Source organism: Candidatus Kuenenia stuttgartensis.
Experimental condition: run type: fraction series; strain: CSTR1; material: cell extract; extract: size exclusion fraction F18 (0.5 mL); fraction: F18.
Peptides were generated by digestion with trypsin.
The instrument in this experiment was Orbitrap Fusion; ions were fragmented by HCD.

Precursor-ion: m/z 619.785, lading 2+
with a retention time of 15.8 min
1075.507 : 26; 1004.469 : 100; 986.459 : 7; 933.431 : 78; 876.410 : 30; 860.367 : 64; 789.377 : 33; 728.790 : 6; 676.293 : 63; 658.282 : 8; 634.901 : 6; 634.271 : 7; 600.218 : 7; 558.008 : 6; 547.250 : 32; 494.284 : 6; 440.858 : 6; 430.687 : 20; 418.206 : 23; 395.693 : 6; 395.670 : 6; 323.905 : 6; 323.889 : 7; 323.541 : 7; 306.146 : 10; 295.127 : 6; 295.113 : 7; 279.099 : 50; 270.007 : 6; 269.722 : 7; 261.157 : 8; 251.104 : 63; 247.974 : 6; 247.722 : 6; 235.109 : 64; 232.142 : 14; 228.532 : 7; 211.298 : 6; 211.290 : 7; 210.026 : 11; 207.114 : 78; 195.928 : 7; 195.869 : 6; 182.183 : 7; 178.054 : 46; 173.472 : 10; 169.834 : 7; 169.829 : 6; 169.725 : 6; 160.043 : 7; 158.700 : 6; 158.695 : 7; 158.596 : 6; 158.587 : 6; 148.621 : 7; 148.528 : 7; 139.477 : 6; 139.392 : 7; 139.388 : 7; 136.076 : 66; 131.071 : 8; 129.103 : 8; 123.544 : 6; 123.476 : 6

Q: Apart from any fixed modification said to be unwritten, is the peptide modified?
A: Nope.

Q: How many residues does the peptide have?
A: 12 residues.

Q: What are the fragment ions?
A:
ion	m/z
y2	232.142
y4	418.206
y5	547.250
y6	676.293
y7	789.377
y8	876.410
y9	933.431
y10	1004.469
y11	1075.507
b2	235.109
b3	306.146
y6-H2O	658.282
y10-H2O	986.459
a2	207.114
imm Y	136.076

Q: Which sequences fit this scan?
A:
- YAAGSIEEGEGR	confident, 99%

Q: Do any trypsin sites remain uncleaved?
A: There are none.